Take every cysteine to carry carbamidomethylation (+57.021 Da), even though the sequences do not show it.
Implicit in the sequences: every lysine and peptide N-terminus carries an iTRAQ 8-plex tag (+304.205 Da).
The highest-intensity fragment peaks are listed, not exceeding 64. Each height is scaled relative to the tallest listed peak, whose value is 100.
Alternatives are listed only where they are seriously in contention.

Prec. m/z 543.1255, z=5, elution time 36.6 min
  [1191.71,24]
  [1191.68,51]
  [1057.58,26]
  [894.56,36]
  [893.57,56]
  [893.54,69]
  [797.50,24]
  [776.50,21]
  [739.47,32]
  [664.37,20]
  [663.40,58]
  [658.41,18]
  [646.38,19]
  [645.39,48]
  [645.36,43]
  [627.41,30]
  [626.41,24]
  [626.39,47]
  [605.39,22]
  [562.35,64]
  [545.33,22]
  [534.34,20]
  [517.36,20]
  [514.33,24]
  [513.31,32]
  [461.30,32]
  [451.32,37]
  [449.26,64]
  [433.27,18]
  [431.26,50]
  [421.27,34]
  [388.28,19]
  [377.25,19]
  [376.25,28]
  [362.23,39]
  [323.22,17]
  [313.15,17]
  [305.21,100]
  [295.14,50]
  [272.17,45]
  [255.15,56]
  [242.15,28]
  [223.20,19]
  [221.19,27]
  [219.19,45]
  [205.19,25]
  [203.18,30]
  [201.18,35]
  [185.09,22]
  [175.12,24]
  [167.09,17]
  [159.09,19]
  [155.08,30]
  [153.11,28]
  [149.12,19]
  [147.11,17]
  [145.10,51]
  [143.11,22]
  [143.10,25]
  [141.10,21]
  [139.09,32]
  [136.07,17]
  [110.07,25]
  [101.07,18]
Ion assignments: 175.12 = y1 +R, 272.17 = y2 +P, 513.31 = y4 +QL, 626.39 = y5 +L, 739.47 = y6 +I, 893.54 = y8 +PG, 1191.68 = y11 +PSN, 362.23 = b1 +G, 449.26 = b2 +S, 562.35 = b3 +L, 663.40 = b4 +T, 255.15 = y2-NH3, 431.26 = b2-H2O, 645.39 = b4-H2O, 421.27 = a2, 534.34 = a3, 313.15 = int(PSQ), 101.07 = imm(Q), 305.21 = intact tag
First choice: GSLTLKPSQPSNPGILQLPR
How sure: 99%
Next best: none in contention
Modified residues: only the fixed ones
Formula: C107[13C]14H207N33[15N]2O34
Theoretical neutral mass: 2710.5955 Da
Matched intensity: 42%
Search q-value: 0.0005
From protein: Ig-like domain-containing protein (A0ABI8AAR9)
Residues: 299-318
Taxon: Felis catus

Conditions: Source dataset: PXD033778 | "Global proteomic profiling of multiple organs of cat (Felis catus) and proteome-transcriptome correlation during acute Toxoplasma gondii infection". The material is from Felis catus. Sample conditions: time: 7 days post-infection. Protein cleavage by trypsin. MS instrument: TripleTOF 5600.